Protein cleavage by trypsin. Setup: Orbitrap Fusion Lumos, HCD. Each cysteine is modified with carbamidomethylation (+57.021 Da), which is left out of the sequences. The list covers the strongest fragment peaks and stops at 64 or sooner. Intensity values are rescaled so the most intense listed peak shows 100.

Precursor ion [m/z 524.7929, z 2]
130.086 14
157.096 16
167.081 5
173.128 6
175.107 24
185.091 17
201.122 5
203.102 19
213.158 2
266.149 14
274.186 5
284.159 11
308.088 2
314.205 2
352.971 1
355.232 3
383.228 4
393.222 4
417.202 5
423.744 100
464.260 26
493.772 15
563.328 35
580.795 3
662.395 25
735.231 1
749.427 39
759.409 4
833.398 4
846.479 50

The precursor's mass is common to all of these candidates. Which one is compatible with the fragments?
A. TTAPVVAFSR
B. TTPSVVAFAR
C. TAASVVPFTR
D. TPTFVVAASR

Choice B, TTPSVVAFAR. In terms of matched b and y ions, the counts are 3 for A, 8 for B, 0 for C and 1 for D.

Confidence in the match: 99%
Fragment annotation:
- a2, 175.107
- b2-H2O, 185.091
- b2, 203.102
- int(PSV-H2O), 266.149
- int(PSV), 284.159
- int(PSVV), 383.228
- y3, 393.222
- y8++, 423.744
- y4, 464.260
- y5, 563.328
- y6, 662.395
- y7, 749.427
- y8, 846.479